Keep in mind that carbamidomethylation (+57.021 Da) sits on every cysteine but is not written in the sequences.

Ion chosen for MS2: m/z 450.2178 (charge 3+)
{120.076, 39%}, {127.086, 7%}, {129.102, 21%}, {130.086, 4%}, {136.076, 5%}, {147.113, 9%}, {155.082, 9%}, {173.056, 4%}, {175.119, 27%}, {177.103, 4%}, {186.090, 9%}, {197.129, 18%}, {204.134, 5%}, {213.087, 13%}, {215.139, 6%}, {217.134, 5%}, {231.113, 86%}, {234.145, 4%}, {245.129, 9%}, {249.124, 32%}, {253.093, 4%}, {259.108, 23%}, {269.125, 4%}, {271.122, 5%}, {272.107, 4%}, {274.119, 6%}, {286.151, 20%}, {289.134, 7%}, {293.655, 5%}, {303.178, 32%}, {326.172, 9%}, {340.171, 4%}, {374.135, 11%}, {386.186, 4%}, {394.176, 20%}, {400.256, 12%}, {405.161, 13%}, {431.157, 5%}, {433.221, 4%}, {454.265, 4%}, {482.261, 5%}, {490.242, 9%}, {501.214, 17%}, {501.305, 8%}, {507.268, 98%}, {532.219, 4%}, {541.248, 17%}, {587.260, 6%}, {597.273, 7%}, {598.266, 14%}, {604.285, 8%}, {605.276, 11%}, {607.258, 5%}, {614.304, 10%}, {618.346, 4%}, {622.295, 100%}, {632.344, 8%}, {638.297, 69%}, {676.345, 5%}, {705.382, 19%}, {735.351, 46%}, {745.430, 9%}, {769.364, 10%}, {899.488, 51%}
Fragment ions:
129.102: y1-H2O
130.086: y1-NH3
147.113: y1
234.145: y2
272.107: b2-NH3
289.134: b2
326.172: int PDI
386.186: b3
394.176: y3
405.161: int PFC
454.265: int KPDI
501.214: b4
541.248: y4
597.273: b5-NH3
614.304: b5
638.297: y5
735.351: y6
Rank 1: CKPDIPPFCSK 0.99
Modifications: only the fixed ones
Chemical formula: C59H93N15O17S2
Theoretical neutral mass: 1347.6315 Da
Intensity explained: 25%
Measured neutral mass: 1347.632 Da

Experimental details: The sample: organism: Cuerna striata; material: spermatostyles (pooled from several males); extract: SDS-PAGE gel slice, in-gel tryptic digest; fraction: gel slice 2. Proteins were digested with trypsin. Instrument used: Orbitrap Fusion Lumos.